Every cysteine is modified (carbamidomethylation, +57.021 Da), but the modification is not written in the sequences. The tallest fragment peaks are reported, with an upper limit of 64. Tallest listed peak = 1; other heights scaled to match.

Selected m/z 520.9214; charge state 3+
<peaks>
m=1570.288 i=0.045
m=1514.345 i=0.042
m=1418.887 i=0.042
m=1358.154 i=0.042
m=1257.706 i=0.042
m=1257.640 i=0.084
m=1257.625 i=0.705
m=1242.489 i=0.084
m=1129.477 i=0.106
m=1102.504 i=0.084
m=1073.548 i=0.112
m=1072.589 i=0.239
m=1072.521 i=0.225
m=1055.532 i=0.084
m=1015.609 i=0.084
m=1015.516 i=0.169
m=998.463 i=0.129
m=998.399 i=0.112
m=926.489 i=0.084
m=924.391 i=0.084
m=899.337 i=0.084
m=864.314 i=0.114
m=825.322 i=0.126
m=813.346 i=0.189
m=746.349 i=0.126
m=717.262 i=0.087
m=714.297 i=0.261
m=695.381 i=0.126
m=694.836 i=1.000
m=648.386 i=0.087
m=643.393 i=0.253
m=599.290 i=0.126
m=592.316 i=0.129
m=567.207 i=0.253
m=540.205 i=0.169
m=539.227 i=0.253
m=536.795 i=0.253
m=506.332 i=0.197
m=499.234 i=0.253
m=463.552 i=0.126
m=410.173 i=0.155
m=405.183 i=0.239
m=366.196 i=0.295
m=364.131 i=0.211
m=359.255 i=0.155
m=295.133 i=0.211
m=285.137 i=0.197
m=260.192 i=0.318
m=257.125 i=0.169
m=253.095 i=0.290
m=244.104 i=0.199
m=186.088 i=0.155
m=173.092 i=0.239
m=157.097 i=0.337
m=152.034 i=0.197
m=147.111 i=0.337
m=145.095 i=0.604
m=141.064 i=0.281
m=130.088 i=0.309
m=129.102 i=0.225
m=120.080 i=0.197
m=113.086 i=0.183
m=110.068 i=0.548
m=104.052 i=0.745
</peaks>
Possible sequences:
1. ATMGQGEQDHFVLK - 0.99
Modifications: none | Molecular formula: C67H105N19O22S | Monoisotopic mass: 1559.7402 Da | Precursor error: +1.4 ppm | Share of listed intensity explained: 41% | Bonds covered: 8 of 13 | Measured neutral mass: 1559.742 Da
What each peak is: 104.052 (immonium M); 120.080 (immonium F); 129.102 (y1-H2O); 130.088 (y1-NH3); 145.095 (a2); 147.111 (y1); 173.092 (b2); 260.192 (y2); 506.332 (y4); 643.393 (y5); 694.836 (y12++); 1015.516 (y8); 1055.532 (y9-NH3); 1072.521 (y9); 1257.625 (y11)

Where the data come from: Conditions of this sample: organism: Hordeum vulgare; material: seed embryo; extract: phosphopeptide enrichment (HAMMOC). Proteolytic enzyme: trypsin. Analysis was carried out on TripleTOF 5600.